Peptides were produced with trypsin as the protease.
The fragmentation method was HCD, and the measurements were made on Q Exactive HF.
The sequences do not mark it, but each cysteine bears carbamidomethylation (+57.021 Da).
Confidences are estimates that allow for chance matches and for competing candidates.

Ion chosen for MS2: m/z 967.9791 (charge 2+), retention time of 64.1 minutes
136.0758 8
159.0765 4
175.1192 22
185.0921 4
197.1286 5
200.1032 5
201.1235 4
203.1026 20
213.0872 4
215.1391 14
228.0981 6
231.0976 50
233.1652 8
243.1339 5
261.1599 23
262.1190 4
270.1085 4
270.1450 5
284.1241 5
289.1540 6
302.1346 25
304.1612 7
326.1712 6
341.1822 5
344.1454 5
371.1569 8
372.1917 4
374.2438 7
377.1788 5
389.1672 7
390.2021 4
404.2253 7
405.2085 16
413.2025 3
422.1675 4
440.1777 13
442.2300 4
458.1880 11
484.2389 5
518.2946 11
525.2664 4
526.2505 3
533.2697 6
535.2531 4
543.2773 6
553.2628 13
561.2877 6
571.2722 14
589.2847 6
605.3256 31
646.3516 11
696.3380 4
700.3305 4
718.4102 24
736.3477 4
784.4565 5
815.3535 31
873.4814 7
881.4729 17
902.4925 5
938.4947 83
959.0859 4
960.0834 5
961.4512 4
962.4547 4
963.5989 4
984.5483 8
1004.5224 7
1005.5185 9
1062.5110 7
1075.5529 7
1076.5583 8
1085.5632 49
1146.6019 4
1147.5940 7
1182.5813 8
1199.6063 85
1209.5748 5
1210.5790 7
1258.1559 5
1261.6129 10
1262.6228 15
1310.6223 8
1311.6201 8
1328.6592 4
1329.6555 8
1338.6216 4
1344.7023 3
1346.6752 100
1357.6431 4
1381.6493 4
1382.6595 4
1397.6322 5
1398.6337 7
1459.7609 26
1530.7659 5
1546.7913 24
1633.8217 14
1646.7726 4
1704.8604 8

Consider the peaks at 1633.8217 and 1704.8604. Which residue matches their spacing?
The residue mass of alanine (A) is 71.0371, which matches the gap of 71.0387.

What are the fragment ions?
175.1192 y1, 304.1612 y2, 405.2085 y3, 518.2946 y4, 605.3256 y5, 718.4102 y6, 881.4729 y7, 938.4947 y8, 1085.5632 y9, 1199.6063 y10, 1346.6752 y11, 1459.7609 y12, 1546.7913 y13, 1633.8217 y14, 1704.8604 y15, 231.0976 b2, 302.1346 b3, 389.1672 b4, 589.2847 b6, 736.3477 b7, 1182.5813 y10-NH3, 1328.6592 y11-H2O, 1329.6555 y11-NH3, 213.0872 b2-H2O, 284.1241 b3-H2O, 371.1569 b4-H2O, 458.1880 b5-H2O, 571.2722 b6-H2O, 203.1026 a2, 561.2877 a6, 159.0765 AS internal, 197.1286 LT-H2O internal, 201.1235 SL internal, 215.1391 LT internal, 233.1652 LF-CO internal, 261.1599 LF internal, 262.1190 FN internal, 136.0758 Y immonium

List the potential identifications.
TEASSLFNFGYLSLTER (0.99)

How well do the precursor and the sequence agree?
The theoretical m/z is 967.9784, which gives an error of +0.8 ppm.

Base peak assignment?
The peak at m/z 1346.6752 is y11: the last 11 residues (FNFGYLSLTER), charge 1+.

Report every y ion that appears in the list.
y1, y2, y3, y4, y5, y6, y7, y8, y9, y10, y11, y12, y13, y14 and y15.

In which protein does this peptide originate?
Biosynthetic arginine decarboxylase 2 (speA2, P72587), residues 429 to 445.